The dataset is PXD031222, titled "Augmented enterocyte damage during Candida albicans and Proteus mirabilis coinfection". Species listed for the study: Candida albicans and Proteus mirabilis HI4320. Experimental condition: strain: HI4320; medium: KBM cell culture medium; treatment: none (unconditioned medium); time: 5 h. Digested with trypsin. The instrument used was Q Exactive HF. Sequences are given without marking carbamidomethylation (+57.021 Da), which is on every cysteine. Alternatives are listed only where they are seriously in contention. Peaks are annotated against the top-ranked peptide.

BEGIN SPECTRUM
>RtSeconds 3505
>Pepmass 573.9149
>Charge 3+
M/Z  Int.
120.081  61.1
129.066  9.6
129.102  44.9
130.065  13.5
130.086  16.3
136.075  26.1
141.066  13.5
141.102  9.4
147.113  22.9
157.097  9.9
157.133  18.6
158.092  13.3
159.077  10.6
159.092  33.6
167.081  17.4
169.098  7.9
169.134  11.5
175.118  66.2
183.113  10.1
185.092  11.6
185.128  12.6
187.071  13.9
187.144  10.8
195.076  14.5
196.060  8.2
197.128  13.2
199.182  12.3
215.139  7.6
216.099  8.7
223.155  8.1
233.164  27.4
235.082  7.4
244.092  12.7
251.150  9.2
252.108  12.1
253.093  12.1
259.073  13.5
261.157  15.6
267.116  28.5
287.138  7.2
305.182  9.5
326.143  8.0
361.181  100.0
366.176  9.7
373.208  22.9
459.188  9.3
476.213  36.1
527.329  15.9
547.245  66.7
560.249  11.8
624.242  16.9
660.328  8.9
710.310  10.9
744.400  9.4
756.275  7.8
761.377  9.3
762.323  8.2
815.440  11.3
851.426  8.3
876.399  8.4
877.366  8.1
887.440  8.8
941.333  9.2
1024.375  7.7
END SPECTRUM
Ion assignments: {"175.12": "y1 +R", "361.18": "y3 +GE", "476.21": "y4 +D", "547.25": "y5 +A", "660.33": "y6 +L", "761.38": "y7 +T", "876.40": "y8 +D", "158.09": "y1-NH3", "259.07": "b2-H2O", "624.24": "b5-H2O", "244.09": "internal ADG", "366.18": "internal LDH"}
First choice: EM[+15.9949]LDHMADTLADGER - 0.98
Modifications: oxidation on M2
Calculated monoisotopic mass: 1718.7240 Da
Mass error: -0.6 ppm
Order not fixed by the main ion series: E1-A7, G13-E14